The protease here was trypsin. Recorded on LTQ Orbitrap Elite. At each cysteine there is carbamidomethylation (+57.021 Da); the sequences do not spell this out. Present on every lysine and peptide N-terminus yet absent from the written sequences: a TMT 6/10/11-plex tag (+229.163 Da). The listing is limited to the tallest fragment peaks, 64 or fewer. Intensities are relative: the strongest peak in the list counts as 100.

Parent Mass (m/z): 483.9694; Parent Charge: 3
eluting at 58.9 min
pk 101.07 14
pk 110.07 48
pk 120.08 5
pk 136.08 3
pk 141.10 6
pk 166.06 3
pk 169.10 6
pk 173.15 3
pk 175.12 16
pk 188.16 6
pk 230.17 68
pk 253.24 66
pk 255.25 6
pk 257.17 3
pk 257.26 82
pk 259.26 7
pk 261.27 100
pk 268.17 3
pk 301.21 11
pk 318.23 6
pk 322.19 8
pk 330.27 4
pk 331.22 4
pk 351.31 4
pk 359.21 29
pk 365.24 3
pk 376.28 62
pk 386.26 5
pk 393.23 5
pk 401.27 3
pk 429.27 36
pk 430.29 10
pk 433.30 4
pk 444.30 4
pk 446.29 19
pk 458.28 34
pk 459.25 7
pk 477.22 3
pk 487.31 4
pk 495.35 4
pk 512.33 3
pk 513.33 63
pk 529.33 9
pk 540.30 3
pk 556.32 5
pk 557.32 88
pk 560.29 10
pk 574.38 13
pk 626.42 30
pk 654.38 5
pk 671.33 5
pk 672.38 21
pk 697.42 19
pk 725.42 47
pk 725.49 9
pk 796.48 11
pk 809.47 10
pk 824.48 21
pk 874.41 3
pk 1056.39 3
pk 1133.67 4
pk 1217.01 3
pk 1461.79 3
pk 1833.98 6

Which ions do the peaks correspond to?
376.28  y1 +K
513.33  y2 +H
257.17  y2++
626.42  y3 +I
725.49  y4 +V
301.21  b1 +A
429.27  b2 +Q
557.32  b3 +Q
654.38  b4 +P
725.42  b5 +A
824.48  b6 +V
540.30  b3-NH3
401.27  a2
529.33  a3
697.42  a5
796.48  a6
268.17  int PAV
101.07  imm(Q)
110.07  imm(H)
230.17  whole tag

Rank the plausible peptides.
AQQPAVIHK - confident, 99%